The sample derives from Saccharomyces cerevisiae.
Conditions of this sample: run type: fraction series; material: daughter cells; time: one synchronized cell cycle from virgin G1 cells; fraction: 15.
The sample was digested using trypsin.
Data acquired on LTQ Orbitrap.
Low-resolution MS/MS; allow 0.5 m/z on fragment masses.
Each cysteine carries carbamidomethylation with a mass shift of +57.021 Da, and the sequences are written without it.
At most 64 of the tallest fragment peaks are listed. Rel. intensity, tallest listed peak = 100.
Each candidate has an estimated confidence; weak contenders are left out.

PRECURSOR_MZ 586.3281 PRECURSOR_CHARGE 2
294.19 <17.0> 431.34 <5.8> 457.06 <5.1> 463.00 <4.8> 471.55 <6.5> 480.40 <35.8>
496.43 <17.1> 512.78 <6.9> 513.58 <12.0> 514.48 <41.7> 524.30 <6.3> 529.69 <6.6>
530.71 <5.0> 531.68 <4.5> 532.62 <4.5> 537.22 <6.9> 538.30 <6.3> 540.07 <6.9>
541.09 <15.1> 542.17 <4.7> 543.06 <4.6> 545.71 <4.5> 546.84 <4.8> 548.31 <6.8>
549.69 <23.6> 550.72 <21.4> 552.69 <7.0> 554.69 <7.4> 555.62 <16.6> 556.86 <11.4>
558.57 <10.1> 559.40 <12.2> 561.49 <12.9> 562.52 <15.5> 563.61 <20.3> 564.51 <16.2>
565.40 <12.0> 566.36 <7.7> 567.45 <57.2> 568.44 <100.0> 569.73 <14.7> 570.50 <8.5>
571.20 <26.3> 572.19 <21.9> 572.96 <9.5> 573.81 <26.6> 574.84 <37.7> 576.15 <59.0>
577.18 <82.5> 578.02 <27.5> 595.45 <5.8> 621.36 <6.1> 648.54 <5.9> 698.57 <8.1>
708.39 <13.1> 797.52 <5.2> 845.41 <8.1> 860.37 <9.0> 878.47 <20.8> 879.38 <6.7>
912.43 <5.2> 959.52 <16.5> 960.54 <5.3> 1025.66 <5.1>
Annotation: 294.19 [y2 +FK] | 524.30 [y4 +TE] | 595.45 [y5 +A] | 708.39 [y6 +L] | 845.41 [y7 +H] | 959.52 [y8 +N] | 480.40 [y8^2] | 878.47 [b8] | 1025.66 [b9 +F] | 559.40 [b5-18] | 860.37 [b8-18] | 577.18 [prec-18^2] | 879.38 [b8 isotope] | 960.54 [y8 isotope]
Likeliest peptide: LVNHLATEFK (confidence 99%)
Mods: none
Theoretical neutral mass: 1170.6397 Da
Intensity explained: 24%
Backbone bonds with an ion: 7 of 9
Species: Saccharomyces cerevisiae
Precursor neutral mass: 1170.642 Da
Stretches of unproven order: L1-V2, T7-E8